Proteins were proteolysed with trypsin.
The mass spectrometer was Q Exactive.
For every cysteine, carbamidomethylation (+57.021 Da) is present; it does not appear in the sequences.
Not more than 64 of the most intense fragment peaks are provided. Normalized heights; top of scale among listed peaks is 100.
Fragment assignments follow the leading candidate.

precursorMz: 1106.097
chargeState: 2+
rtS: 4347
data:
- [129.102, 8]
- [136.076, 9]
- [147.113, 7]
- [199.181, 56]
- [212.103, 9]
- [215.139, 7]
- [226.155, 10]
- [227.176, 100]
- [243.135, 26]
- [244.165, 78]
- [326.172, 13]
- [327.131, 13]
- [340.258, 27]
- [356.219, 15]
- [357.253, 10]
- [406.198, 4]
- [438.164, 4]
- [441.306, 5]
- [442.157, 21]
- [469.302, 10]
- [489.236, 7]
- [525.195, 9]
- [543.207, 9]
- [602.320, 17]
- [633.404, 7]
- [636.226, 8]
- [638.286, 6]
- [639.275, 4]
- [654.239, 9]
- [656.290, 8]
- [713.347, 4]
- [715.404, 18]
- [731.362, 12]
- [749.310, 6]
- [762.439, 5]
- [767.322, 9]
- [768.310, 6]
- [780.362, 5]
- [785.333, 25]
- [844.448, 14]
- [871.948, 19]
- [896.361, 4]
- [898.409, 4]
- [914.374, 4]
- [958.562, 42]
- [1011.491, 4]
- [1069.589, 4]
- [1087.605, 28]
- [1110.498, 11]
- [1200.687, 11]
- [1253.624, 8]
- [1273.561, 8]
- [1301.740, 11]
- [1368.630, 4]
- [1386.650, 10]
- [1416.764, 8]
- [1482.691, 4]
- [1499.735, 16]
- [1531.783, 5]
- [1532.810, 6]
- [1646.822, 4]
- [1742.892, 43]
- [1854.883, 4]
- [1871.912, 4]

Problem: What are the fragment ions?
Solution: y1 +K = 147.113; y2 +P = 244.165; y3 +I = 357.253; y5 +YL = 633.404; y6 +E = 762.439; y8 +PV = 958.562; y9 +E = 1087.605; y10 +I = 1200.687; y11 +T = 1301.740; y12 +D = 1416.764; y13 +D = 1531.783; y15 +PN = 1742.892; y15(2+) = 871.948; y16 +E = 1871.912; b2 +II = 227.176; b3 +I = 340.258; b4 +E = 469.302; b9 = 1011.491; b11 +IE = 1253.624; y1-H2O = 129.102; y2-H2O = 226.155; y9-H2O = 1069.589; y16-NH3 = 1854.883; a2 = 199.181; a4 = 441.306; int(PN) = 212.103; int(TI) = 215.139; int(IE) = 243.135; int(EPV) = 326.172; int(PND) = 327.131; int(IIE) = 356.219; int(EYL) = 406.198; int(PNDD) = 442.157; int(PVEY) = 489.236; int(PNDDT) = 543.207; int(PVEYL) = 602.320; int(PNDDTI) = 656.290; int(PVEYLI) = 715.404; immonium Y = 136.076

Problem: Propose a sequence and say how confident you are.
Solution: {"IIIEPNDDTIEPVEYLIPK": 0.99}

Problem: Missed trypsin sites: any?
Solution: It has none.

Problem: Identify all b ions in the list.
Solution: b2, b3, b4, b9 and b11.

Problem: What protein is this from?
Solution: DNA-directed RNA polymerase subunit beta' (rpoC, Q57CP9), residues 1169 to 1187.

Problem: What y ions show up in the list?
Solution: y1, y2, y3, y5, y6, y8, y9, y10, y11, y12, y13, y15 and y16.